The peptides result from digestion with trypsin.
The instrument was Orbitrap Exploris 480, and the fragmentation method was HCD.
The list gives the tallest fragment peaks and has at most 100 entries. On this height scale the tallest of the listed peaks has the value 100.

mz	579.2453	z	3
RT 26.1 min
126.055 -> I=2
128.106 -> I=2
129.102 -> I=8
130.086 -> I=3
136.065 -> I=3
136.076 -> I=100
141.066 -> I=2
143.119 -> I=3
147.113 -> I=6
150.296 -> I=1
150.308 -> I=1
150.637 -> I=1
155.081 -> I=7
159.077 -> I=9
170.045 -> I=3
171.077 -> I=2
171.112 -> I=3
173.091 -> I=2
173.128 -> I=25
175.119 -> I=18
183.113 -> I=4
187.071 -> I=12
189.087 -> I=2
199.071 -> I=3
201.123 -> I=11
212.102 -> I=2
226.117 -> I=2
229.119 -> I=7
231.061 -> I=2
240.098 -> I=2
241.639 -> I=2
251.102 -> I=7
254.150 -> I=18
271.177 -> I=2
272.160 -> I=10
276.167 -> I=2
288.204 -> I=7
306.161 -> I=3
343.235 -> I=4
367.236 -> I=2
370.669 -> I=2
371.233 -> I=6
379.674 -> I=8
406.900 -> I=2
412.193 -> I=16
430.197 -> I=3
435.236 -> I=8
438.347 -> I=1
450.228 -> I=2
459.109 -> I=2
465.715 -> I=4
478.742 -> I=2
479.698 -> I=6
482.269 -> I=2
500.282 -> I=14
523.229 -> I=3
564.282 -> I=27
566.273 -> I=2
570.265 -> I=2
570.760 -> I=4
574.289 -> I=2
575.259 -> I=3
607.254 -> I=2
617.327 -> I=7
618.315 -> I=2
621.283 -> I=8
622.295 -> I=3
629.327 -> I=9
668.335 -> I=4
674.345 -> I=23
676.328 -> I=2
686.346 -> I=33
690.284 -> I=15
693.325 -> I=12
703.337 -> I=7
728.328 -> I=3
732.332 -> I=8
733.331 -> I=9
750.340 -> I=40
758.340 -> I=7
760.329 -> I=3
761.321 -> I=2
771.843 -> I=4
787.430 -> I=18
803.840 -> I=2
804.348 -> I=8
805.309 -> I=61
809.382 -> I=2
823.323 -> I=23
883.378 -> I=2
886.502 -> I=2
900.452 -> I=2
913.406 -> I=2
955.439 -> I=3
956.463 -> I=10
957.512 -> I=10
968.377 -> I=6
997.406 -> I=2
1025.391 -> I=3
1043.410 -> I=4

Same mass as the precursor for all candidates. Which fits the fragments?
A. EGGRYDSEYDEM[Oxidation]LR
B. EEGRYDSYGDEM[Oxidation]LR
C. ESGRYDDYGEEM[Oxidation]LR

C, i.e. ESGRYDDYGEEM[Oxidation]LR. Matches among the b and y ions: 6 for A, 5 for B and 11 for C.

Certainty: 99%
Fragment assignments:
175.119: y1 +R
288.204: y2 +L
435.236: y3 +M[Oxidation]
564.282: y4 +E
693.325: y5 +E
750.340: y6 +G
913.406: y7 +Y
760.329: y12++
803.840: y13++ +S
823.323: b7
1043.410: b9 +YG
271.177: y2-NH3
500.282: y4-CH4SO
629.327: y5-CH4SO
686.346: y6-CH4SO
732.332: y6-H2O
728.328: y12-CH4SO++
771.843: y13-CH4SO++
199.071: b2-H2O
412.193: b4-H2O
575.259: b5-H2O
690.284: b6-H2O
805.309: b7-H2O
968.377: b8-H2O
1025.391: b9-H2O
189.087: a2
159.077: internal GE-CO
187.071: internal GE
231.061: internal DD
136.076: imm. Y